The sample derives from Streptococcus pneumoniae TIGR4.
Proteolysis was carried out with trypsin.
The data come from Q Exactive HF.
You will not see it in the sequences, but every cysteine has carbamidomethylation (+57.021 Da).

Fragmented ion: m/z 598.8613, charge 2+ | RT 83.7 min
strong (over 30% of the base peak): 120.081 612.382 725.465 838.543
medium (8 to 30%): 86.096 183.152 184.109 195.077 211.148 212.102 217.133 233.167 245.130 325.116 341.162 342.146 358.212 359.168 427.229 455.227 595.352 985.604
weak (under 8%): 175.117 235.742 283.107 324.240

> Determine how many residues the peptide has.
10 residues.

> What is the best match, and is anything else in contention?
1) NPFILPILNR (confidence 0.99)

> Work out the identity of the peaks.
imm. L/I 86.10
imm. F 120.08
y1 175.12
a2 184.11
b2-17 195.08
b2 212.10
b3-18 341.16
b3-17 342.15
internal PFI 358.21
b3 359.17
b4-17 455.23
y5-17 595.35
y5 612.38
y6 725.47
y7 838.54
y8 985.60

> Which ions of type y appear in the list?
y1, y5, y6, y7 and y8.

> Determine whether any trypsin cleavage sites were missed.
No site was missed.

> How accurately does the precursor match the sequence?
Calc. m/z 598.8611, error +0.3 ppm.

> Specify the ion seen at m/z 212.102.
What appears at m/z 212.102 is b2, namely the first 2 residues (NP), charge 1+.